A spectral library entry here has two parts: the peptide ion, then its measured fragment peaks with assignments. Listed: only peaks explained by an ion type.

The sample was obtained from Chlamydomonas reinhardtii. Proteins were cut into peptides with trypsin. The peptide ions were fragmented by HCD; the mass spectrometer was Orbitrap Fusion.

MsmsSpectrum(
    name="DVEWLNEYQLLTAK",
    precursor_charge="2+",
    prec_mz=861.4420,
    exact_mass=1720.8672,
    mz=[187.108, 1079.570, 319.197, 344.145, 215.102, 530.225, 159.092, 1192.661, 836.486, 432.282, 965.530, 1378.735, 218.150, 643.308, 147.113],
    height=[100, 93, 73, 59, 53, 45, 44, 43, 39, 37, 30, 29, 28, 24, 23],
    annotation=["a2", "y9", "y3", "b3", "b2", "b4", "imm. W", "y10", "y7", "y4", "y8", "y11", "y2", "b5", "y1"]
)
Conf.: 0.99